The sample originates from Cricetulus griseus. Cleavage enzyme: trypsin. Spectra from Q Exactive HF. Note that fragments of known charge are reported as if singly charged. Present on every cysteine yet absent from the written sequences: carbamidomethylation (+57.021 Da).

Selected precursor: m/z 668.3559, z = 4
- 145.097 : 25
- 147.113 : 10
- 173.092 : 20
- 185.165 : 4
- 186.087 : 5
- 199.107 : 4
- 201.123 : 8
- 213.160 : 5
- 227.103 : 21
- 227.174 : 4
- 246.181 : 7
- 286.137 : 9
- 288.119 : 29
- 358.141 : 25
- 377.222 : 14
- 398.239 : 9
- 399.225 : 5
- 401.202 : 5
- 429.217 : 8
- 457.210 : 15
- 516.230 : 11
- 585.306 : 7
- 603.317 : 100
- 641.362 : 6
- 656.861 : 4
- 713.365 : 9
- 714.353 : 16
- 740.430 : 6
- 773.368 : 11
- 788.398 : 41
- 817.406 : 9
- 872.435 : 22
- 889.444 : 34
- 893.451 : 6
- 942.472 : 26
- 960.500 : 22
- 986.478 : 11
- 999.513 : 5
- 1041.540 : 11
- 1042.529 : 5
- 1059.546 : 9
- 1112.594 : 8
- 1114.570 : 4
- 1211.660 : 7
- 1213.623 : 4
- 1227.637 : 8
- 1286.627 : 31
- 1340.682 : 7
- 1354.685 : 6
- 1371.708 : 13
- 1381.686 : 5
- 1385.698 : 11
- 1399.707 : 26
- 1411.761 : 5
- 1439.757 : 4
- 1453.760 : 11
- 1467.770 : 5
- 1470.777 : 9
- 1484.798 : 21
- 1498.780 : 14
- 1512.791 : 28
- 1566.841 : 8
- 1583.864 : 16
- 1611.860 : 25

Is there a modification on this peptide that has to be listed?
None.

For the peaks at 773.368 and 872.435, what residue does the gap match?
Taking the difference yields 99.067, in agreement with valine (V), residue mass 99.068.

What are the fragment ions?
y1 +K (147.113), y2 +V (246.181), y3 +M (377.222), y5 +PE (603.317), y7 +GQ (788.398), y8 +T (889.444), y10 +VA (1059.546), b2 +TA (173.092), b3 +D (288.119), b4 +L (401.202), b5 +D (516.230), b7 +KE (773.368), b8 +V (872.435), b9 +N (986.478), b10 +K (1114.570), b12 +GD (1286.627), b13 +I (1399.707), b14 +L (1512.791), b15 +V (1611.860), y5-18 (585.306), y6-18 (713.365), y6-17 (714.353), y9-18 (942.472), y10-18 (1041.540), y10-17 (1042.529), b13-18 (1381.686), a2 (145.097), a13 (1371.708), a14 (1484.798), a15 (1583.864), internal LV-28 (185.165), internal GQ (186.087), internal PE-28 (199.107), internal LV (213.160), internal PE (227.103), internal IL (227.174), internal GDI (286.137), internal PEM (358.141), internal GDIL (399.225), internal PEMV (457.210)

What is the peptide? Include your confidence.
TADLDKEVNKGDILVVATGQPEMVK
Conf.: very strong
Runners-up: none found

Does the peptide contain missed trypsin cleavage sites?
2, C-terminal to K6 and K10.

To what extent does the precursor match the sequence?
Theoretical m/z = 668.3559, thus error = 0.0 ppm.